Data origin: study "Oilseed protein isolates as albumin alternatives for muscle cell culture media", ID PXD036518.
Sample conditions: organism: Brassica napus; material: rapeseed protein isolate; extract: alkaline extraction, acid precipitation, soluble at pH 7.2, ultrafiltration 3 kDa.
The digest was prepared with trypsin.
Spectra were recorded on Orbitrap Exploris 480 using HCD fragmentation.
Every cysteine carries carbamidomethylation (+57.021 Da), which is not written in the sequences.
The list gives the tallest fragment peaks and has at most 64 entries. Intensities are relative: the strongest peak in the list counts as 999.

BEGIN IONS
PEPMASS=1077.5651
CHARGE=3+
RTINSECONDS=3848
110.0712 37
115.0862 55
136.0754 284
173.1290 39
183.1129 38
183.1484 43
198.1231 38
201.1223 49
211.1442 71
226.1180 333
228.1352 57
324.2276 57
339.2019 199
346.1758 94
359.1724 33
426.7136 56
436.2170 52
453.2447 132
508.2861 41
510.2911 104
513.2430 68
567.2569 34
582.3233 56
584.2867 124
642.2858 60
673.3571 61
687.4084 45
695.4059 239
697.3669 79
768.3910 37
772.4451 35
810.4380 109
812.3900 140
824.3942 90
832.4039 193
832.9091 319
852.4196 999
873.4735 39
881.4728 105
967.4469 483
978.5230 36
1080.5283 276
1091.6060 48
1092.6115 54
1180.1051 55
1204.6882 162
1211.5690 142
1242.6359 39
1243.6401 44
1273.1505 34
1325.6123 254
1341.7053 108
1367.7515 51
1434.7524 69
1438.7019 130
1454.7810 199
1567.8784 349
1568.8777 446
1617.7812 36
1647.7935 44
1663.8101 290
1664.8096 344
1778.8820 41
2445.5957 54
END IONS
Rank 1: VTYPIIADPNKEIIPQLNMIDPIEN[Ammonia-loss]GPSR, fair, 70%
Precursor neutral mass: 3229.673 Da
Interpreted peaks: 136.08: imm Y; 173.13: a2; 183.11: b2-H2O; 183.15: int. PI-CO; 198.12: int. PQ-CO; 201.12: b2; 211.14: int. PI; 226.12: int. PQ; 228.14: int. LN; 324.23: int. PII; 339.20: int. IPQ; 346.18: b3-H2O; 359.17: int. LNM; 426.71: y8^2+; 453.24: int. PQLN; 510.29: int. PIIAD; 513.24: y5; 582.32: int. PNKEI; 584.29: int. PQLNM; 642.29: y6; 687.41: b6; 695.41: int. PNKEII; 697.37: int. PQLNMI; 832.40: y15^2+; 832.91: y15^2+ 13C; 852.42: y8; 873.47: b8; 967.45: y9; 1080.53: y10; 1211.57: y11; 1325.61: y12; 1341.71: b12; 1438.70: y13; 1454.78: b13; 1567.88: b14; 1568.88: b14 13C; 1663.81: y15; 1664.81: y15 13C